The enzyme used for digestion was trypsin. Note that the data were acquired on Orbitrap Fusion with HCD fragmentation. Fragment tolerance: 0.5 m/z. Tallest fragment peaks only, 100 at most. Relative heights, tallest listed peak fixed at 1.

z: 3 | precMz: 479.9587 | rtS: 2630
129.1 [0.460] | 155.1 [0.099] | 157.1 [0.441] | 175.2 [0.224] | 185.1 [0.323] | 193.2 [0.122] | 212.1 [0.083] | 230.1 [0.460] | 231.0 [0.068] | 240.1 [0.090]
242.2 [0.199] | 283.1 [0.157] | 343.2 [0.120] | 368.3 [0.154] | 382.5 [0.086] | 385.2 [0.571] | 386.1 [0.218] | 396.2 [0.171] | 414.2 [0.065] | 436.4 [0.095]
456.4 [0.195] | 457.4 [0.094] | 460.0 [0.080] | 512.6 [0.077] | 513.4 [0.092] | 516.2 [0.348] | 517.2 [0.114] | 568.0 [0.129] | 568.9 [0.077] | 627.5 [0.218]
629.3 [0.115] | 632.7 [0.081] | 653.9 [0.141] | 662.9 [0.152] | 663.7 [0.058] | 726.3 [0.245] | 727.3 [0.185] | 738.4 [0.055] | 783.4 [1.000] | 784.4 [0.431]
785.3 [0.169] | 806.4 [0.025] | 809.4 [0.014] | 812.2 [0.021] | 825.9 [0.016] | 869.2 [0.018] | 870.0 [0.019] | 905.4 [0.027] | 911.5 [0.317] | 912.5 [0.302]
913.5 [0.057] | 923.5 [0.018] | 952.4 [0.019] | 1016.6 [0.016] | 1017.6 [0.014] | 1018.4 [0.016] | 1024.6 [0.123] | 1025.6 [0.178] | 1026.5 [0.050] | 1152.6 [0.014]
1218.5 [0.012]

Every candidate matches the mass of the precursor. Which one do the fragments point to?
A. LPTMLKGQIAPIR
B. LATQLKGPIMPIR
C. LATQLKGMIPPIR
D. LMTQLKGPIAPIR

Choice B (LATQLKGPIMPIR).

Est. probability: 0.99
Peaks accounted for:
- 175.2: y1
- 385.2: y3
- 193.2: y3++
- 516.2: y4
- 629.3: y5
- 726.3: y6
- 783.4: y7
- 911.5: y8
- 456.4: y8++
- 1024.6: y9
- 512.6: y9++
- 1152.6: y10
- 627.5: y11++
- 662.9: y12++
- 185.1: b2
- 414.2: b4
- 809.4: b8
- 632.7: b12++
- 368.3: y3-NH3
- 653.9: y12-H2O++
- 157.1: a2 or y1-H2O
- 396.2: b4-H2O or b8-H2O++
- 517.2: y4 M+1
- 784.4: y7 M+1